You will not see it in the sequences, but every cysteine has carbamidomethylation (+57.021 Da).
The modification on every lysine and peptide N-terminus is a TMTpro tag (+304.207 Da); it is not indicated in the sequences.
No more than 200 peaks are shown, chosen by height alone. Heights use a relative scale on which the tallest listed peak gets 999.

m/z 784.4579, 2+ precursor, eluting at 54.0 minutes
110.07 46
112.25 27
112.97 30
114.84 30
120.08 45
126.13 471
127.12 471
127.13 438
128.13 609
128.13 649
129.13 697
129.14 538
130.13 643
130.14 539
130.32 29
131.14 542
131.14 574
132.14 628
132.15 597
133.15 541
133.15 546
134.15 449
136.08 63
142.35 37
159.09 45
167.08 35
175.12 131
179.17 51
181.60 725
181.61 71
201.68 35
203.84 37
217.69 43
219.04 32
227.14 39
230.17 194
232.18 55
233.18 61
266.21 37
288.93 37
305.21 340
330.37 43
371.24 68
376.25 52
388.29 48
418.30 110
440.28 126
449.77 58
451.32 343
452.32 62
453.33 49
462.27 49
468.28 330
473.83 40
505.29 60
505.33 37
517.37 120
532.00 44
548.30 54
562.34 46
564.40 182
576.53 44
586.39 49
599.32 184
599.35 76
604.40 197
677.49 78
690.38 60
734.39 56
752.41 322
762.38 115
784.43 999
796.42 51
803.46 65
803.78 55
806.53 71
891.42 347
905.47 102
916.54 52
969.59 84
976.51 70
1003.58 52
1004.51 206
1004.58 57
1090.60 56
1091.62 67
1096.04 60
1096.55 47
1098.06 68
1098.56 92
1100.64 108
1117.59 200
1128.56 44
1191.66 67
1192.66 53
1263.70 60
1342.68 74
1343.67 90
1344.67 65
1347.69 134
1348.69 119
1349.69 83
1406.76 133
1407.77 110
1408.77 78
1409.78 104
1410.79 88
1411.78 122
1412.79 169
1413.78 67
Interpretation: YMYEILK
Confidence: weak
Could also be: YMYELLK (weak)
These differ only by I and L, which have the same mass.
Fragment ions for the leading candidate:
126.13,reporter ion
127.12,reporter ion
127.13,reporter ion
128.13,reporter ion
128.13,reporter ion
129.13,reporter ion
129.14,reporter ion
130.13,reporter ion
130.14,reporter ion
131.14,reporter ion
131.14,reporter ion
132.14,reporter ion
132.15,reporter ion
133.15,reporter ion
133.15,reporter ion
134.15,reporter ion
136.08,imm. Y
305.21,whole tag
440.28,a1
451.32,y1
452.32,y1 iso1
468.28,b1
564.40,y2
599.32,b2
677.49,y3
734.39,a3
762.38,b3
806.53,y4
891.42,b4
969.59,y5
976.51,a5
1004.51,b5
1100.64,y6
1117.59,b6

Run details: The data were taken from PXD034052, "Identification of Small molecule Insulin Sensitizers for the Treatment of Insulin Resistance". The sample material stems from Mus musculus. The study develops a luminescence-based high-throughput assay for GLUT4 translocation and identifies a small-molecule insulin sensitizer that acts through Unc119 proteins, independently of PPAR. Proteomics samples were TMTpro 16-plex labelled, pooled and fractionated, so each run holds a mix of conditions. Experimental condition: multiplex: pooled TMTpro-16plex channels of mixed experimental conditions. Proteins were subjected to digestion with trypsin. MS instrument: Orbitrap Eclipse | fragmentation: HCD.